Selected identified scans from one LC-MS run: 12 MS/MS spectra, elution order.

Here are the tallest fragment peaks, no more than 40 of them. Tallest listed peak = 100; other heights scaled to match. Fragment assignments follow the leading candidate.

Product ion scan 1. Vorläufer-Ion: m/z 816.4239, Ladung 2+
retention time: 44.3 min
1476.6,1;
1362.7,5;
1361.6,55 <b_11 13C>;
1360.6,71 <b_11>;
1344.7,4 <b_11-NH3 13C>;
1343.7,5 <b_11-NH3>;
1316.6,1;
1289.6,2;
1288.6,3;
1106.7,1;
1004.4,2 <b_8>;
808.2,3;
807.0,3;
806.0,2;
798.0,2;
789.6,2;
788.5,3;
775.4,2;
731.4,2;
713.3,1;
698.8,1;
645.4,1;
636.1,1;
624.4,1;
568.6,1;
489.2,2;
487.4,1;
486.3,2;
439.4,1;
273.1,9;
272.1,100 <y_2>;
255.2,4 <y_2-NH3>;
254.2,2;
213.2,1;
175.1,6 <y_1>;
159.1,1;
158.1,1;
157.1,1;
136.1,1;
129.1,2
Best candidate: RFVLEETEQLDPR
How sure: 0.90

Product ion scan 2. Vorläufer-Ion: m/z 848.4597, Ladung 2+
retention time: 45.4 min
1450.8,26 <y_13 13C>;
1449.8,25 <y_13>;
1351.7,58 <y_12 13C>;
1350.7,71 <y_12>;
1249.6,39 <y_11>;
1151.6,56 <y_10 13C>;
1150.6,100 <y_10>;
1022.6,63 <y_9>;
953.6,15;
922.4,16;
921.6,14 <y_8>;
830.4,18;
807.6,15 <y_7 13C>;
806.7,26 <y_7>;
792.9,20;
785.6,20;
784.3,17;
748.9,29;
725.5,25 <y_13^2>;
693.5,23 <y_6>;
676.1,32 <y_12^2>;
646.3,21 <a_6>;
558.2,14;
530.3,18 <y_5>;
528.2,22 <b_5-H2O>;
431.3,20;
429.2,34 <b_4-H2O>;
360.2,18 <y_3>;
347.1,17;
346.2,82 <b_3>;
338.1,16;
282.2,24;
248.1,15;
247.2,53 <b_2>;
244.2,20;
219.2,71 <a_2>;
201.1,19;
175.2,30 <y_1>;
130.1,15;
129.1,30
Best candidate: M[Oxidation]VVTVQTDLYGIGKR
How sure: 0.99

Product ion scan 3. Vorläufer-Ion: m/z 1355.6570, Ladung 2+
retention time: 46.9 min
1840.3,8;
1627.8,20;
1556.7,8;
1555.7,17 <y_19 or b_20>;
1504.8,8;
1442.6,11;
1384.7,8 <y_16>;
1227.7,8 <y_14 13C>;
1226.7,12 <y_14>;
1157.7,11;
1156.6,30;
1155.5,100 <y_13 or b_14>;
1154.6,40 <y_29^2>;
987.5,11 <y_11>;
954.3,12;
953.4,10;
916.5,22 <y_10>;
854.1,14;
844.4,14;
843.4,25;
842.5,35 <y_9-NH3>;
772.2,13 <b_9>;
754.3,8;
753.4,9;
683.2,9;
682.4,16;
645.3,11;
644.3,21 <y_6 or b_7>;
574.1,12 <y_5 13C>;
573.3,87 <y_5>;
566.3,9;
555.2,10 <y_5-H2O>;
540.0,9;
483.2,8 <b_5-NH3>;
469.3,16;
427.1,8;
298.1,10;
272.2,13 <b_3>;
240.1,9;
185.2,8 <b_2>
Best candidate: LASMPSGGAVAAAAGGGSAAPAAGGSAAPAEEK
How sure: 0.90

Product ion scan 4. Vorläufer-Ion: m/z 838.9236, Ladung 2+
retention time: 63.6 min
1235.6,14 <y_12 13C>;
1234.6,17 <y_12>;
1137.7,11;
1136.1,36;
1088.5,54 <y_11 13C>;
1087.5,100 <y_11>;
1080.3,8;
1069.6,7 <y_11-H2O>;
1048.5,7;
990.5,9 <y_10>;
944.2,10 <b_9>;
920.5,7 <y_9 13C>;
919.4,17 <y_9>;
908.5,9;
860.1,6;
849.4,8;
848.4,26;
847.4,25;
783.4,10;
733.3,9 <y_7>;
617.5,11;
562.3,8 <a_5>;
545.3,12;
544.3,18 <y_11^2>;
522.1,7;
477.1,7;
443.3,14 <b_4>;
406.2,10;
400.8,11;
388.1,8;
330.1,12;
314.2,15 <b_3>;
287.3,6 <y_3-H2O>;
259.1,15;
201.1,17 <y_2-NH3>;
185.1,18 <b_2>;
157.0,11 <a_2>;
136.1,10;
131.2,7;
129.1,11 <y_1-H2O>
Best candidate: LAEEFPAGEVLTDSAK
How sure: 0.90

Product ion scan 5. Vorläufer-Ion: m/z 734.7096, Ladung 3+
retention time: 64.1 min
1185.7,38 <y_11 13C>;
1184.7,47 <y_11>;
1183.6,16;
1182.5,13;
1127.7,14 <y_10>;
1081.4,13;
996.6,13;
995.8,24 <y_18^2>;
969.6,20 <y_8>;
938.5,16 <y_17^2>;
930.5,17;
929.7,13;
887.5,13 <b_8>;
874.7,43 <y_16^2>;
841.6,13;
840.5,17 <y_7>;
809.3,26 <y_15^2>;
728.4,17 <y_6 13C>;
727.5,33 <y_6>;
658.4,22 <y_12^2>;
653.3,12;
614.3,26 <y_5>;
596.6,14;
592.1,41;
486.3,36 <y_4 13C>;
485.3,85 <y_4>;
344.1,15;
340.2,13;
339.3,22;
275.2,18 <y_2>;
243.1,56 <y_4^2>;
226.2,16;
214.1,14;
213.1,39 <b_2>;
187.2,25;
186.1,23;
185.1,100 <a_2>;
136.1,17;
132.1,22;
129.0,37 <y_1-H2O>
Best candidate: LVNQMDADMGGTEILEPLKK
How sure: 0.99

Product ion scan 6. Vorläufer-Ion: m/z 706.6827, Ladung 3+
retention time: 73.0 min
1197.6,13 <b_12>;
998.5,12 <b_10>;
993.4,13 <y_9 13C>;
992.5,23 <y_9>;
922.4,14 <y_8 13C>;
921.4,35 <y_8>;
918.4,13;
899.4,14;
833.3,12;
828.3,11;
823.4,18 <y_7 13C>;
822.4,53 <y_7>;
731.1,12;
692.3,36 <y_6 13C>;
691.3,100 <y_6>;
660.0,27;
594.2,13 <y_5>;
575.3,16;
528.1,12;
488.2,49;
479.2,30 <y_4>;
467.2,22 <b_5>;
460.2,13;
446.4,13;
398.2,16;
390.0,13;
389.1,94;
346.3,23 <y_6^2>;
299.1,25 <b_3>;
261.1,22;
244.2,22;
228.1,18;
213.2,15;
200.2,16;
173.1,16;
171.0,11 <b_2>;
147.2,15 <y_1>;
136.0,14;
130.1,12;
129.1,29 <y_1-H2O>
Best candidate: IGQPAPDFTAQAVMPDGQFK
How sure: 0.99

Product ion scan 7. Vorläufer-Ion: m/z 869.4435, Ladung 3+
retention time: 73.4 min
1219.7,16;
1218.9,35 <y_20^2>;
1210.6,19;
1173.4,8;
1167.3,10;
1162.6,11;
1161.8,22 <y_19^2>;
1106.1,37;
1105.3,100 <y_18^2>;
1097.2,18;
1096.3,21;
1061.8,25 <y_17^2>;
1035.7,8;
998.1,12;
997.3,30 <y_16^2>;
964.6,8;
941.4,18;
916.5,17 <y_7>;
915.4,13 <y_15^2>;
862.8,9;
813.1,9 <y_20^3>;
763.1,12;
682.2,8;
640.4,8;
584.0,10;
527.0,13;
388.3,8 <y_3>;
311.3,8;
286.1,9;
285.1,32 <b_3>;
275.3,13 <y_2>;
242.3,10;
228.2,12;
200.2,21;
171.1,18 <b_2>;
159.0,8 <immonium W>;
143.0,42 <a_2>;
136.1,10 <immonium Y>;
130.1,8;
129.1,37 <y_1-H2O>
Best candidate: GINLSEYVIRGDDEEWNEVLKK
How sure: 0.90

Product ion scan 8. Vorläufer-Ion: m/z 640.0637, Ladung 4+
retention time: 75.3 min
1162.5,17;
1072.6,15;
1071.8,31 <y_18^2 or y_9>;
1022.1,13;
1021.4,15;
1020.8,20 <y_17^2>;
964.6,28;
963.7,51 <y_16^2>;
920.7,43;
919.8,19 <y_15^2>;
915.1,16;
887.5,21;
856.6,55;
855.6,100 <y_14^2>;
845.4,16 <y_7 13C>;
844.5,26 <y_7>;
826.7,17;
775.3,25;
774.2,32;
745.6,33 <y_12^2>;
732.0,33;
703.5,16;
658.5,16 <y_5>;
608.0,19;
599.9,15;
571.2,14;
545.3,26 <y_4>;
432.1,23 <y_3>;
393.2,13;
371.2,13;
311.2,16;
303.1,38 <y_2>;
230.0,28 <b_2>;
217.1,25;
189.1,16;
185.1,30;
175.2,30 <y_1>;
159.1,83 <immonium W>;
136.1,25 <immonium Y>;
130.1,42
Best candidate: DNWTDSEGYYRVNIGEILEKR
How sure: 0.99

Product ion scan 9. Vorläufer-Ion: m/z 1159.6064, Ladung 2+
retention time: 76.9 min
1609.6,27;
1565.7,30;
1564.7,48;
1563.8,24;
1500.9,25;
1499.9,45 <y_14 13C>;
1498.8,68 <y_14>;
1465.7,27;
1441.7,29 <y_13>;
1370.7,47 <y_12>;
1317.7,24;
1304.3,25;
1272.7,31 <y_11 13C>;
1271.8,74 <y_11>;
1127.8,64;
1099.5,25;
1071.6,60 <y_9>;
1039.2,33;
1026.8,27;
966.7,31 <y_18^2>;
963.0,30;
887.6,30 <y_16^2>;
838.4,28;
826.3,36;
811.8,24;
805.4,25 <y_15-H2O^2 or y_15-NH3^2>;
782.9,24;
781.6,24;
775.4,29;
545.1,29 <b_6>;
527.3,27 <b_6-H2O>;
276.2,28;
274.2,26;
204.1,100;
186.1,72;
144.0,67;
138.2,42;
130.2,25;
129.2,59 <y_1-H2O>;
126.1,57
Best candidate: LDSASAFQGAVISPHYDSLLVK
How sure: 0.90

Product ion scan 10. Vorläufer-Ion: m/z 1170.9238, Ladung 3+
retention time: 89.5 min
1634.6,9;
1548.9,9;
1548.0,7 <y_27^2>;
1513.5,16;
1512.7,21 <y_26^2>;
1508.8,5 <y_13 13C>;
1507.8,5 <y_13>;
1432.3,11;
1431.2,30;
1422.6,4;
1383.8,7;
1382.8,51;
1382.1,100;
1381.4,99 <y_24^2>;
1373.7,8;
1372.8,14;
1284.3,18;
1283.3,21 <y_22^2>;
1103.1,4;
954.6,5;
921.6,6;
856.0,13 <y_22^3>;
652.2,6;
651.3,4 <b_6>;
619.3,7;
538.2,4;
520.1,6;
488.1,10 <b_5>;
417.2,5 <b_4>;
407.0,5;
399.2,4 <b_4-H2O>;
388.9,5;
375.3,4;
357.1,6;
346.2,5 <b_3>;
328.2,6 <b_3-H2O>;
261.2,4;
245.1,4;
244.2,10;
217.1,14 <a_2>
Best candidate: MITAAYVPVPTYHSLFPDSMTSTQPLFPSRR
How sure: 0.90

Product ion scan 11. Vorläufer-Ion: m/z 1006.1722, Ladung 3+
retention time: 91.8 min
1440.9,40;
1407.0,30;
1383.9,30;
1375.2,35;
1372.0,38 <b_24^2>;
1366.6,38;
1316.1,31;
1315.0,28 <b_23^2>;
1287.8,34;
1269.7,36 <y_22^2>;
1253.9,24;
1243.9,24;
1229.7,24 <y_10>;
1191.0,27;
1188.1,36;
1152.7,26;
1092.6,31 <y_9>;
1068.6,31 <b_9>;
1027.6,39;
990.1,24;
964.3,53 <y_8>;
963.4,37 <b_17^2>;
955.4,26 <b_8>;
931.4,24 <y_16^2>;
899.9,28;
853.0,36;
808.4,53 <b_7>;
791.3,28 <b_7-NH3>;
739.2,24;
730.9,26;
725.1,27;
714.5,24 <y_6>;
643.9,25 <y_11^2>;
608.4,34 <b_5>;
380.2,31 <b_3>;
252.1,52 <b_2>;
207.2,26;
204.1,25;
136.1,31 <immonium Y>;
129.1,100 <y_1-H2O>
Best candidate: HNQVESIFLSAIDLYGHQFCPDNLKK
How sure: 0.99

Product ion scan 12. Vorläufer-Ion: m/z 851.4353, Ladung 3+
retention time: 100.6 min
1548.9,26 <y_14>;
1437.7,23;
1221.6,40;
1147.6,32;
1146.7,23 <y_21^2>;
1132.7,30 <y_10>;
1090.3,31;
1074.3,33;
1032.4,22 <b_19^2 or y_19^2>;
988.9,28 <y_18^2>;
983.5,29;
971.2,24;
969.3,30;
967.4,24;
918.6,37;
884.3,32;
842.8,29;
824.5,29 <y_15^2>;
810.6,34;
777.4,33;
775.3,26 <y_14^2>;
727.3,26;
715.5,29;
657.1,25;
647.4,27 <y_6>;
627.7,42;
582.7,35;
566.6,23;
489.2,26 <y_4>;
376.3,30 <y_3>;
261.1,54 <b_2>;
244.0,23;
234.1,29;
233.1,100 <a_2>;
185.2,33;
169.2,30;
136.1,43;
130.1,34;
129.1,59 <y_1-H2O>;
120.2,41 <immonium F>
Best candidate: LFNDSNDVVLSESWDALSAITKK
How sure: 0.90

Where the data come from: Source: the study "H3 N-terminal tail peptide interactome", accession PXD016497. The sample under study is from Xenopus laevis. Conditions of this sample: material: egg extract; extract: biotinylated H3.3 N-terminal tail peptide pull-down, streptavidin beads. The protease used was trypsin. Run on Orbitrap Fusion, fragmented with HCD. MS2 resolution: low (0.5 m/z tolerance).